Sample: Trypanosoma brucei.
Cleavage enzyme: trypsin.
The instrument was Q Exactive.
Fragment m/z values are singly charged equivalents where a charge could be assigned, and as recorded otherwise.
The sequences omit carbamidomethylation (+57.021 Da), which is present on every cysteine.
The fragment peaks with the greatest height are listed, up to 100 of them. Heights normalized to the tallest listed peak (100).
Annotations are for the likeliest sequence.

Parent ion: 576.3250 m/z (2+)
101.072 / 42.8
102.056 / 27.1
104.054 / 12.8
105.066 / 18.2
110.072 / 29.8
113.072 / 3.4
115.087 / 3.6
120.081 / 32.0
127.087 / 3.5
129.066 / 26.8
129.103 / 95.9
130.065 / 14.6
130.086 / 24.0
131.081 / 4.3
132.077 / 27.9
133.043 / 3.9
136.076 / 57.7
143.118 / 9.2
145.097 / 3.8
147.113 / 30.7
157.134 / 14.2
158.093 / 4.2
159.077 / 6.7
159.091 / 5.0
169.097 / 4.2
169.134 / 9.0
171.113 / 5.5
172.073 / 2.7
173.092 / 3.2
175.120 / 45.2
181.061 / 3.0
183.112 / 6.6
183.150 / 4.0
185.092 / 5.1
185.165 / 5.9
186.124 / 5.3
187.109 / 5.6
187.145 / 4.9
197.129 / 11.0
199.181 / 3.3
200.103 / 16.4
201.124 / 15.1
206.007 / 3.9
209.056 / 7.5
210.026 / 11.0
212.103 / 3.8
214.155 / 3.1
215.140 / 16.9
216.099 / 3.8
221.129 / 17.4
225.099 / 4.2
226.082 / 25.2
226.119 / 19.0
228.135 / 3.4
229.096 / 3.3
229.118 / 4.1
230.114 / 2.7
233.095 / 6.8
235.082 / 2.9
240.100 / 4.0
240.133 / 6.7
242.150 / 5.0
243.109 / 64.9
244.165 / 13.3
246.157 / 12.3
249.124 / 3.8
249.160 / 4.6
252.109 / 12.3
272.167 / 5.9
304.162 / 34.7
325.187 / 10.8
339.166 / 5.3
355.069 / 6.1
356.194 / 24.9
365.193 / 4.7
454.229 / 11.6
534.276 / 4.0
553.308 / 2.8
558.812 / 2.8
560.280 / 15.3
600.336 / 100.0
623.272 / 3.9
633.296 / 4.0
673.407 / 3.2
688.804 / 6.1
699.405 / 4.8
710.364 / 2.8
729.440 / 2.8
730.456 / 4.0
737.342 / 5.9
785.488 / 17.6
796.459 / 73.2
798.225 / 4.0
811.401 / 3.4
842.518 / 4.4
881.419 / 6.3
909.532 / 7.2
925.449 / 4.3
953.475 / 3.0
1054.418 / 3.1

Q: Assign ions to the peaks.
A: {"147.113": "y1", "600.336": "y5", "699.405": "y6", "796.459": "y7", "243.109": "b2", "356.194": "b3", "129.103": "y1-H2O", "130.086": "y1-NH3", "225.099": "b2-H2O", "226.082": "b2-NH3", "339.166": "b3-NH3", "325.187": "int VPQ", "454.229": "int PQVE", "101.072": "imm(Q)", "102.056": "imm(E)"}

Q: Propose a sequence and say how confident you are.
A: NQLPVPQVEK
Posterior probability: 99%

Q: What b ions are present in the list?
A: b2 and b3.

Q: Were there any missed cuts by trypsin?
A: None.

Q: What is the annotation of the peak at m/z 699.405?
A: m/z 699.405 is assigned as y6, that is, the last 6 residues (VPQVEK), charge 1+.